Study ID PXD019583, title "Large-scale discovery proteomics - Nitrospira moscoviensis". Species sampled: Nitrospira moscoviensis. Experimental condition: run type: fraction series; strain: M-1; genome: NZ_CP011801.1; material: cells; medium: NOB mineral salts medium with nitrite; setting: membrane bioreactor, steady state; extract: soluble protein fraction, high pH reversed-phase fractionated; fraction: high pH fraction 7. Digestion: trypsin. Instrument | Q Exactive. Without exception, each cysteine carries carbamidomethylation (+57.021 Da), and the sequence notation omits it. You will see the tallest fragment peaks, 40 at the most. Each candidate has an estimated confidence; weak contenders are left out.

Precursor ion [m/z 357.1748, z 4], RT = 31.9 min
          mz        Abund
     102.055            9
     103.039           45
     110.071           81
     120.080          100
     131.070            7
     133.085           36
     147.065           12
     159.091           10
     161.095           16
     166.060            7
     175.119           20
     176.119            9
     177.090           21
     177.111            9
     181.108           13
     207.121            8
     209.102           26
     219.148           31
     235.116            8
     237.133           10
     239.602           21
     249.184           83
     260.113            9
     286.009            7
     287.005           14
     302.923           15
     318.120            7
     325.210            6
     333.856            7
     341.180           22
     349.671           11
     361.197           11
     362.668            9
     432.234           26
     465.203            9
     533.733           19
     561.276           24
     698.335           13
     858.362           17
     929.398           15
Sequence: IFVHACHEAWR (0.99)
Theoretical neutral mass: 1424.6772 Da
Intensity explained: 50%
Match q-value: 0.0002
Source protein: Putative CRISPR-associated protein Cas8a1/Csx13 (NITMOv2_1505, A0A0K2GAE4)
Protein's organism: Nitrospira moscoviensis
Neutral mass: 1424.670 Da
Order not fixed by the main ion series: I1-V3
Peak identities: y1 (175.12) | y2 (361.20) | y3 (432.23) | y4 (561.28) | y5 (698.34) | y5 2+ (349.67) | y6 (858.36) | y7 (929.40) | y7 2+ (465.20) | y8 2+ (533.73) | internal-HA-CO (181.11) | internal-HA (209.10) | internal-VH (237.13) | imm(E) (102.06) | imm(H) (110.07) | imm(F) (120.08) | imm(W) (159.09)